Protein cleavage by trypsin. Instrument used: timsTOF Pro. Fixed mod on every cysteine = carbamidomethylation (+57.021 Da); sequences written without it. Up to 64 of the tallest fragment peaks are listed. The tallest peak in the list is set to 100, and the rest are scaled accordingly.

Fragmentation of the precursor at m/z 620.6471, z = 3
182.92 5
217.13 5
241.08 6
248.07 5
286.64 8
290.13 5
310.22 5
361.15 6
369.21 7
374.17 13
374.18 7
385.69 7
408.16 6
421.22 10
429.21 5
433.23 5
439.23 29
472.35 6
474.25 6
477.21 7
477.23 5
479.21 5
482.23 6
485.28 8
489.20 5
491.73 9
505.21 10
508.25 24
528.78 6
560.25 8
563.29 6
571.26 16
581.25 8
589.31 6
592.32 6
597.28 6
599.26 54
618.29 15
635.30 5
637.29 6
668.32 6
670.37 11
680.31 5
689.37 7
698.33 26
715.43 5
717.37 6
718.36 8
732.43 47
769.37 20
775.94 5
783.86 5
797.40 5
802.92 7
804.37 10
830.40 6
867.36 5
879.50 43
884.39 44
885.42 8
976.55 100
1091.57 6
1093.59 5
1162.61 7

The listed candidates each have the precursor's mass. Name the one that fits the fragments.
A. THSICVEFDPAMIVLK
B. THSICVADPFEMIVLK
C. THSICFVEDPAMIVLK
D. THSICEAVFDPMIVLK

B, that is, THSICVADPFEMIVLK. Matched ions (b and y): 5 for A, 11 for B, 3 for C and 3 for D.

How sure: firm, 99%
Annotation:
y4	472.35
y6	732.43
y7	879.50
y8	976.55
y9	1091.57
y10	1162.61
b4	439.23
b5	599.26
b6	698.33
b7	769.37
b8	884.39
b4-18	421.22
b5-18	581.25
b6-18	680.31
a5	571.26
internal SIC	361.15
internal PFE	374.17
internal FEM	408.16
internal DPFE	489.20
internal PFEM	505.21
internal PFEMI	618.29